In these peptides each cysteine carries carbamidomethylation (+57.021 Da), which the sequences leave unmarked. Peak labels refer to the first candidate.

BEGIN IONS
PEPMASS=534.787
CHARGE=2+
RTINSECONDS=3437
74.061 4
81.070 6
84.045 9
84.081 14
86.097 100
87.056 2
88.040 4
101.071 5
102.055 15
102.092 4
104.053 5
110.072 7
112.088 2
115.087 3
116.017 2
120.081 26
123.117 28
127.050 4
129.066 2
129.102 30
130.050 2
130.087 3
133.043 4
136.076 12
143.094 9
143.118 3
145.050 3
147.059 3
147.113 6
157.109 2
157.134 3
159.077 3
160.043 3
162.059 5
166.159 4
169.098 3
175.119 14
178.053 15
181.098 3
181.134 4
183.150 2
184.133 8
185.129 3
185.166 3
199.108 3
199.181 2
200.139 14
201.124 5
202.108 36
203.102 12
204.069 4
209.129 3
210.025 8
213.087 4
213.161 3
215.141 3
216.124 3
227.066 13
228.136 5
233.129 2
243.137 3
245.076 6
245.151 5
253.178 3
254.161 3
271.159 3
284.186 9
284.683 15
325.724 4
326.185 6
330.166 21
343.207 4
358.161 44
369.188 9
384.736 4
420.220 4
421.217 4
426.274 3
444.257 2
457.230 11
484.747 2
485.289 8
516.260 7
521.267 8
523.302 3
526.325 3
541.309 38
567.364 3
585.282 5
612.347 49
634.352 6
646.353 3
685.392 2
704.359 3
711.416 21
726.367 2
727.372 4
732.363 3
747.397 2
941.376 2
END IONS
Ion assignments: 74.06 imm(T) | 86.10 imm(L/I) | 88.04 imm(D) | 102.06 a1 | 112.09 imm(R-17) | 130.05 b1 | 157.11 y1-18 | 169.10 int. AP | 175.12 y1 | 181.10 int. PT-18 | 185.17 int. LV-28 | 199.11 int. PT | 213.16 int. LV | 227.07 b2-18 | 245.08 b2 | 271.16 y5^2 | 326.19 y3-17 | 330.17 a3 | 343.21 y3 | 358.16 b3 | 444.26 y4 | 457.23 b4 | 523.30 y5-18 | 541.31 y5 | 612.35 y6 | 711.42 y7 | 726.37 b7
Putative peptide: [+42.0106]-SDLVAPTPAR
Confidence: confident
Modifications: acetylation on the N-terminus
Chemical formula: C46H77N13O16
Calculated monoisotopic mass: 1067.5611 Da
Bond coverage: 8 of 9
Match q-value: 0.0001
Species: Ectocarpus siliculosus
Measured neutral mass: 1067.559 Da
Order not fixed by the main ion series: P8-A9

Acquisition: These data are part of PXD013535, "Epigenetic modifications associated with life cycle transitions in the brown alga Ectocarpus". Sample: Ectocarpus siliculosus. The study surveys histone post-translational modifications in the brown alga Ectocarpus by mass spectrometry of gel-purified histones. It combines this census with ChIP-seq and RNA-seq of sporophyte and gametophyte generations to relate histone marks to generation-biased gene expression. The deposited runs are identification runs. Sample conditions: strain: Ec32; material: histones from isolated nuclei; extract: acid-extracted histones, SDS-PAGE gel band, protease digest. The protease here was trypsin. Run on Q Exactive HF-X, fragmented with HCD.